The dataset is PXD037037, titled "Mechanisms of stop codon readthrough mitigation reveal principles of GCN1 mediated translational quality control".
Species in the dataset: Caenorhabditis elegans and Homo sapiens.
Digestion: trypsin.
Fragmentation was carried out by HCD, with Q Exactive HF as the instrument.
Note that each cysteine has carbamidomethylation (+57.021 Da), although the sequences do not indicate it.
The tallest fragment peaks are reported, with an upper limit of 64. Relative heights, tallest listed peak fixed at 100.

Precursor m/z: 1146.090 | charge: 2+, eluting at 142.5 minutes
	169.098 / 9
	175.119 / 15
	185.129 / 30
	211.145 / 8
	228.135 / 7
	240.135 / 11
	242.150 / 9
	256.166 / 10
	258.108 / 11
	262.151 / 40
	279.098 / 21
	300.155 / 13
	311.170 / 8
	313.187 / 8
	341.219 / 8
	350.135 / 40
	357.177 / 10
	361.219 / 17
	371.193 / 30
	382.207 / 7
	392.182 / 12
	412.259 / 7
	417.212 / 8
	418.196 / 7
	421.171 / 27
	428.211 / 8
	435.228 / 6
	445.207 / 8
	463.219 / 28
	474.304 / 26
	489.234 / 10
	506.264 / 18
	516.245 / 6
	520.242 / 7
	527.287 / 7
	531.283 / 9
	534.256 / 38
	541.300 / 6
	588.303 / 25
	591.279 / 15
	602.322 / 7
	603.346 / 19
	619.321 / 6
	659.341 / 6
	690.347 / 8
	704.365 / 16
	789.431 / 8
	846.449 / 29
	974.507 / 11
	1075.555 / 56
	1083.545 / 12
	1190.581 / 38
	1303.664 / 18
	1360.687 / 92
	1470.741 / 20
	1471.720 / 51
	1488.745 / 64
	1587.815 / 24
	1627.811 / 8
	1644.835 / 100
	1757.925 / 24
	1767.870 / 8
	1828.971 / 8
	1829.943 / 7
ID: AIYDALGVQGLDTQGWELVSR
P(correct): 98%
PTMs: none | Calculated monoisotopic mass: 2290.1594 Da | Explained intensity: 76% | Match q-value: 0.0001 | Source protein: J domain-containing protein (dnj-9, P91243) | Residues: 88-108 | Protein's organism: Caenorhabditis elegans | Neutral mass: 2290.165 Da
Interpreted peaks: 1644.835 is y15, 1360.687 is y12, 1488.745 is y13, 1075.555 is y9, 1471.720 is y13-NH3, 262.151 is y2, 350.135 is internal-YDA, 1190.581 is y10, 534.256 is b5, 185.129 is b2, 846.449 is y7, 463.219 is b4, 474.304 is y4, 1757.925 is y16, 1587.815 is y14, 279.098 is internal-YD, 1470.741 is y13-H2O, 603.346 is y5, 1303.664 is y11, 506.264 is a5, 361.219 is y3, 704.365 is b7, 175.119 is y1, 300.155 is internal-DAL, 392.182 is internal-IYD, 974.507 is y8, 357.177 is internal-DALG, 242.150 is internal-ALG, 1828.971 is y17, 1627.811 is y15-NH3, 341.219 is internal-ALGV, 445.207 is b4-H2O, 789.431 is y6, 228.135 is internal-VQ, 516.245 is b5-H2O